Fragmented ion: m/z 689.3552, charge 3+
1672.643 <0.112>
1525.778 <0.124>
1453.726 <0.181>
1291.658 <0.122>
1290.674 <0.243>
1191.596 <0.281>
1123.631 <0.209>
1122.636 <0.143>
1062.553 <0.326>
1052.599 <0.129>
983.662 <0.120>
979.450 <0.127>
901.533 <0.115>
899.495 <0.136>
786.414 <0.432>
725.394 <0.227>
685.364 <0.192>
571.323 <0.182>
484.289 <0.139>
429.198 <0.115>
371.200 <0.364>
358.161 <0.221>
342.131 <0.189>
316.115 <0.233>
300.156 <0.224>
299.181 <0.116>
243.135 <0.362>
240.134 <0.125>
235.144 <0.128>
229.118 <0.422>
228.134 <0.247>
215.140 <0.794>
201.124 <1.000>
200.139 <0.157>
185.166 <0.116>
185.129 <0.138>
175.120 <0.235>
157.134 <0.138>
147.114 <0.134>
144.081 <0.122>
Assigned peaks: y1 +K 147.114, y3 +HS 371.200, y4 +I 484.289, y5 +S 571.323, y6 +N 685.364, y7 +T 786.414, y8 +I 899.495, y9 +Y 1062.553, y10 +E 1191.596, y11 +V 1290.674, y12 +Y 1453.726, b2 +IE 243.135, b3 +D 358.161, b4 +A 429.198, a2 215.140, int. AL-CO 157.134, int. AL 185.129, int. SI 201.124, int. VE 229.118, int. DAL 300.156, int. EDA 316.115
Assignment: IEDALAYVEYITNSIHSK
Estimated probability: 99%
PTMs: none; Cleavages seen: 14 of 17; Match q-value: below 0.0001; Protein: DNA polymerase epsilon catalytic subunit A (Pole, Q9WVF7); Location: 1879-1896; Precursor neutral mass: 2065.044 Da; Residues whose order the peaks leave open: I1-E2, L5-A6, H16-S17

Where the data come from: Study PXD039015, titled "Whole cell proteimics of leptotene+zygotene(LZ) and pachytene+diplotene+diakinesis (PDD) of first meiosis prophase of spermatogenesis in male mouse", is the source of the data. The origin of the sample is Mus musculus. Peptides were produced with trypsin as the protease. Fragmentation by HCD; spectra measured on Q Exactive Plus.